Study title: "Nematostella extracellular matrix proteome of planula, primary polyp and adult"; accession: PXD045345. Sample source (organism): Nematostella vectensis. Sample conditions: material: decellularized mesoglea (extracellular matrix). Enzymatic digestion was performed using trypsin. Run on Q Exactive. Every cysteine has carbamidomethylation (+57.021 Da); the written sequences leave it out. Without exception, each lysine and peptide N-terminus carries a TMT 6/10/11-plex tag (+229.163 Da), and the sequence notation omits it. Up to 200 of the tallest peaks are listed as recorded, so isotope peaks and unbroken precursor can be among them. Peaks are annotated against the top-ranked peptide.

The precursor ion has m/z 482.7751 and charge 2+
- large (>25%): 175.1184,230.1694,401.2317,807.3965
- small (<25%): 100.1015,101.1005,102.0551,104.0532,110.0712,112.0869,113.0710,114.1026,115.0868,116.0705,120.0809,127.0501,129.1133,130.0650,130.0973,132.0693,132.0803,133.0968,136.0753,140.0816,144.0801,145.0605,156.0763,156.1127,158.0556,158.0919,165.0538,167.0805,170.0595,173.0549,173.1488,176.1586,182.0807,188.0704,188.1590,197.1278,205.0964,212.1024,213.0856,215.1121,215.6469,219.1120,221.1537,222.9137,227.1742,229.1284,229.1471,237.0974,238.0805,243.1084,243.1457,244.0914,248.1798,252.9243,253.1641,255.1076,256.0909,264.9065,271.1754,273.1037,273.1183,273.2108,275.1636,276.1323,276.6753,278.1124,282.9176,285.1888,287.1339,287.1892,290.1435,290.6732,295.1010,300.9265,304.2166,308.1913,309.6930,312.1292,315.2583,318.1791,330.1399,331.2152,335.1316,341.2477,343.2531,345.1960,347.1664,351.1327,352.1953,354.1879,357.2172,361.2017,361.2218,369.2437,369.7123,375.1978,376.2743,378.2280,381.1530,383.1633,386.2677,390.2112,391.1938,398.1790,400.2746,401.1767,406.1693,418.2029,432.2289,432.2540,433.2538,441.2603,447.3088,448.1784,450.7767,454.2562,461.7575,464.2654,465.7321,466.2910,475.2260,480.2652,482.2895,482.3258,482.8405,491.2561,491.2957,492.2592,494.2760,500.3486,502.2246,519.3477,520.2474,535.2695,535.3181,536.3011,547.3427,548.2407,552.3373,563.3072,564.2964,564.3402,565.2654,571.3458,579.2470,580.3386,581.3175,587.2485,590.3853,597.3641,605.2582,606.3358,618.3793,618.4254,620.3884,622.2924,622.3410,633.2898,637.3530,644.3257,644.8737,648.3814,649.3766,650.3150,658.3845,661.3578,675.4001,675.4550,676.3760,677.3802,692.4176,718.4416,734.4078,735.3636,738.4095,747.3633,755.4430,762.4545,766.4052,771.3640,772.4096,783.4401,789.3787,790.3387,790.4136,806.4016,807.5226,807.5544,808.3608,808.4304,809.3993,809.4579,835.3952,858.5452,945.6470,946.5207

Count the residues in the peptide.
A total of 7 residues.

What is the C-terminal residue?
R, that is, arginine.

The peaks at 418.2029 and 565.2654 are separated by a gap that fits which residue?
Delta = 147.0625; match: phenylalanine (F) (residue mass 147.0684).

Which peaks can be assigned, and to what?
y1 +R 175.1184
y2 +D 290.1435
y3 +G 347.1664
y4 +A 418.2029
y5 +F 565.2654
y6 +G 622.2924
b1 +I 343.2531
b2 +G 400.2746
b3 +F 547.3427
b4 +A 618.3793
b5 +G 675.4001
y1-17 158.0919
y2-17 273.1183
y3-17 330.1399
y4-17 401.1767
y5-17 548.2407
b6-18 772.4096
a1 315.2583
a3 519.3477
a4 590.3853
int. AGD 244.0914
int. GFA 276.1323
imm R-17 112.0869
imm F 120.0809
imm R 129.1133
tag ion 230.1694

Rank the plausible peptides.
IGFAGDR - very strong

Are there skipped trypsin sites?
No missed sites.